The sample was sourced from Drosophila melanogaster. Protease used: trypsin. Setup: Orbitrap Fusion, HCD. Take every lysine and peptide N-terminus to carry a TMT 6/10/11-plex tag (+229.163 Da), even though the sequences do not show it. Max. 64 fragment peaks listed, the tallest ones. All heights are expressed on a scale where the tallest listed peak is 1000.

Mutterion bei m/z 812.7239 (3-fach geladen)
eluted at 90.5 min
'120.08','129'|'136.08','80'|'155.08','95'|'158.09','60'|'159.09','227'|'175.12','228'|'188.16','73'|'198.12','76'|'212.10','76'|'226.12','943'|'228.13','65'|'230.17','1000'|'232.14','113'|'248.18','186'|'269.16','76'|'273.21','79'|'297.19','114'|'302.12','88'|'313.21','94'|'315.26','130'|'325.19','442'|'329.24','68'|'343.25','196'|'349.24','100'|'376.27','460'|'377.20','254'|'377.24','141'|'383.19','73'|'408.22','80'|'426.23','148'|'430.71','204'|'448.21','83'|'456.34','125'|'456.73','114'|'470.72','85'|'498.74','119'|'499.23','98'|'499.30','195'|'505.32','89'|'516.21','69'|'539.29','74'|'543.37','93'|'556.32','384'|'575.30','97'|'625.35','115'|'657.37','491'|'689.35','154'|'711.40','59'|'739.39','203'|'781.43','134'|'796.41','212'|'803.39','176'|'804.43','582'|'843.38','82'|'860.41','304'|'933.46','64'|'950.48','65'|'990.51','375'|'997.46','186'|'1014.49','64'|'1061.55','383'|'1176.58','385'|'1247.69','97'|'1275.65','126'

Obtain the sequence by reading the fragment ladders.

The uncharged mass of the precursor at m/z 812.7239 (3+) is 2435.150 Da.

y series, C-terminal end first, starting from the mass of water plus a proton (19.018):
y1 175.12: +156.10 = R
y2 232.14: +57.02 = G
y(n) 499.30: +267.16 = an unresolved gap
y(n) 556.32: +57.02 = G
y(n) 657.37: +101.05 = T
y(n) 804.43: +147.06 = F
y(n) 990.51: +186.08 = W
y(n) 1061.55: +71.04 = A
y(n) 1176.58: +115.03 = D
y(n) 1275.65: +99.07 = V
From the end of the y ladder to the whole peptide (MH+): 1160.51 = an unresolved gap

Reading the b ions from the N-terminus, with a proton (1.007) as the start:
b1 377.20: +376.19 = M(+15.99) with the terminal +229.16
b3 575.30: +198.10 = tentatively P + T, order unknown
b4 689.35: +114.05 = N
b5 803.39: +114.04 = N
b6 860.41: +57.02 = G
b8 1014.49: +154.08 = tentatively G + P, order unknown

Between the cleavages of b 1014.49 and y 1275.65, by the precursor mass: 147.02 = M(+15.99)

Combined: M(ox){198.10}NNG{154.08}M(ox)VDAWFTG{267.16}GR. These steps give only the mass of each gap.

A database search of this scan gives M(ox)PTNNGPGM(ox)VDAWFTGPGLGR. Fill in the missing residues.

- PT: calculated 198.100, observed 198.10
- PG: calculated 154.074, observed 154.08
- PGL: calculated 267.158, observed 267.16
Whole peptide: calculated 2435.156 Da, measured 2435.150.

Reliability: 99%
Fragment matches:
imm(F) 120.08
internal GP 155.08
y1-NH3 158.09
imm(W) 159.09
y1 175.12
internal GPG 212.10
internal GLG 228.13
intact tag 230.17
y2 232.14
internal PGM(ox) 302.12
internal GPGL 325.19
b1 377.20
y5 499.30
internal PGM(ox)VD 516.21
y6-NH3 539.29
y6 556.32
b3 575.30
b4-CH4SO 625.35
y7 657.37
b4 689.35
b5-CH4SO 739.39
b6-CH4SO 796.41
b5 803.39
y8 804.43
b6-NH3 843.38
b6 860.41
b8-CH4SO 950.48
y9 990.51
b8-NH3 997.46
b8 1014.49
y10 1061.55
y11 1176.58
y12 1275.65